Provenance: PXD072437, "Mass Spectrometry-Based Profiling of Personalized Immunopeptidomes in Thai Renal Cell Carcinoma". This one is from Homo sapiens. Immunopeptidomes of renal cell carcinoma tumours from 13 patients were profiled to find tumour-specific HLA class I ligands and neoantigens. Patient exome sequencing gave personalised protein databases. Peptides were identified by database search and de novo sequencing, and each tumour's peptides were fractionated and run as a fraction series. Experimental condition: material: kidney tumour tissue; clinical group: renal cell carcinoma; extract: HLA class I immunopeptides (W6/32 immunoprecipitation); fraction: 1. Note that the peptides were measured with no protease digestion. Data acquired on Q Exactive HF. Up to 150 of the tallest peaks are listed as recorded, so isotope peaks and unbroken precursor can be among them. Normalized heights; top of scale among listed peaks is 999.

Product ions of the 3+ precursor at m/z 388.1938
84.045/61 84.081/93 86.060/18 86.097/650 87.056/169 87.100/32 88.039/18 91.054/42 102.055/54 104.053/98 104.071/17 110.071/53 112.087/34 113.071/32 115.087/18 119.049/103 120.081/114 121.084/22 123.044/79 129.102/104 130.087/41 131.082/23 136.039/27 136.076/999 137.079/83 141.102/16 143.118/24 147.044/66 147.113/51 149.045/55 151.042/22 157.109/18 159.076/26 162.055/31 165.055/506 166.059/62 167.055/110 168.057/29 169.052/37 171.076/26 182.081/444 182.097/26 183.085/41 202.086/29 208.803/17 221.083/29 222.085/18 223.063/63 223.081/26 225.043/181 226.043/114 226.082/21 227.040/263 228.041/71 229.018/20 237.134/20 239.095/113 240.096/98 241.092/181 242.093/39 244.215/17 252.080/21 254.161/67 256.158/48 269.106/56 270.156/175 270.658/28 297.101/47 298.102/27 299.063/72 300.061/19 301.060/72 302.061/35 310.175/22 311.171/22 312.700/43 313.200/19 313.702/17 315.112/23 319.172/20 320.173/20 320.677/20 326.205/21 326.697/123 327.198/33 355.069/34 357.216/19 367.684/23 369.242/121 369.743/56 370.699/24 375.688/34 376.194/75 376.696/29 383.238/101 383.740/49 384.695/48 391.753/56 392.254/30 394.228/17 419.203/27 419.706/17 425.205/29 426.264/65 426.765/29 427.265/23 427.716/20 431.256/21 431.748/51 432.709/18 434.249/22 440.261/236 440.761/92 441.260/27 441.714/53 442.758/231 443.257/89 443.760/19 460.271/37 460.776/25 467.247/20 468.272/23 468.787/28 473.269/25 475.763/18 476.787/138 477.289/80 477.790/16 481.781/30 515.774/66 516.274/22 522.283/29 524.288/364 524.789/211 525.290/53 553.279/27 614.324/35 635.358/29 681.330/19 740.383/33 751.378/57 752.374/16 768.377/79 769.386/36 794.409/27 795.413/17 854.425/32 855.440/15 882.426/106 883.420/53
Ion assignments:
182.081: y1 +Y
269.106: b2 +MH
425.205: b3 +R
768.377: b6 +LTE
384.695: b6(2+)
882.426: b7 +N
441.714: b7(2+)
311.171: b5-H2O(2+)
375.688: b6-H2O(2+)
432.709: b7-H2O(2+)
740.383: a6
854.425: a7
84.045: imm(E-H2O)
86.097: imm(L/I)
87.056: imm(N)
102.055: imm(E)
104.053: imm(M)
110.071: imm(H)
112.087: imm(R-NH3)
136.076: imm(Y)
87.100: imm(L/I) isotope
137.079: imm(Y) isotope
183.085: y1 isotope
769.386: b6 isotope
Peptide candidates: {"MHRLTENVY": 0.95}
Modifications: none
Calculated mass: 1161.5601 Da
Precursor error: -0.4 ppm
Intensity explained: 31%
Cleavages seen: 5 of 8
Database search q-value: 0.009
Protein: BAR/IMD domain-containing adapter protein 2 (BAIAP2, Q9UQB8)
Organism: Homo sapiens
Observed mass: 1161.560 Da